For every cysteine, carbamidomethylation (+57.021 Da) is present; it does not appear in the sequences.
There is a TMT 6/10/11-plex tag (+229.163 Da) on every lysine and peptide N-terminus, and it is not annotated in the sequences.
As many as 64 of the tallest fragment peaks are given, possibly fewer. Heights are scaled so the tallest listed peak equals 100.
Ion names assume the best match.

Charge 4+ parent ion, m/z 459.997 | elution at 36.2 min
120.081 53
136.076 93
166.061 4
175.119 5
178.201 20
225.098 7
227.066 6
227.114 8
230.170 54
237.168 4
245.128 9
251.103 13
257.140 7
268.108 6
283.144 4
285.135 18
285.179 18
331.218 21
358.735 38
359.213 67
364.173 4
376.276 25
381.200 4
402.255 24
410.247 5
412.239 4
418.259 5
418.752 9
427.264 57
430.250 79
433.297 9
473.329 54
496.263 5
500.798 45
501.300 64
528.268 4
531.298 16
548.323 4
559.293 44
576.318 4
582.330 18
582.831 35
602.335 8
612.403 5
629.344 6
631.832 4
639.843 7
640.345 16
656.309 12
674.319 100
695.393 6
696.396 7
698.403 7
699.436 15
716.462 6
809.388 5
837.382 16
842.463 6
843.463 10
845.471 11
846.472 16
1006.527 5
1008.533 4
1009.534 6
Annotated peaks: 376.276 (y1 +K), 473.329 (y2 +P), 237.168 (y2^2), 716.462 (y4 +SR), 358.735 (y4^2), 427.264 (y5^2 +H), 285.179 (y5^3), 500.798 (y6^2 +F), 582.330 (y7^2 +Y), 639.843 (y8^2 +N(deam)), 359.213 (b1 +E), 430.250 (b2 +A), 559.293 (b3 +E), 674.319 (b4 +N(deam)), 837.382 (b5 +Y), 612.403 (y3-NH3), 699.436 (y4-NH3), 418.259 (y5-H2O^2), 418.752 (y5-NH3^2), 412.239 (b2-H2O), 656.309 (b4-H2O), 331.218 (a1), 402.255 (a2), 531.298 (a3), 809.388 (a5), 225.098 (int HS), 257.140 (int FH-CO), 285.135 (int FH), 381.200 (int HSR), 528.268 (int FHSR), 120.081 (imm F), 136.076 (imm Y), 230.170 (cleaved tag)
Best match: EAEN(deam)YFHSRPK, very strong
PTMs: deamidation on N4 | Molecular formula: C77[13C]8H127N19[15N]2O24 | Intensity explained: 75% | Protein match: Pyridoxine-5'-phosphate oxidase (Pnpo, Q91XF0) | Position in protein: 153-163

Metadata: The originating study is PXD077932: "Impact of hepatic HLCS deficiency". The sample was taken from Mus musculus. Sample details: run type: fraction series; material: liver; genotype: Hlcs floxed; time: 24 h fasted; tmt mix: eGFP-injected control and iCre-injected Hlcs liver knockout; fraction: 16. Cleavage enzyme: trypsin. Fragmentation was carried out by HCD, with Orbitrap Fusion Lumos as the instrument.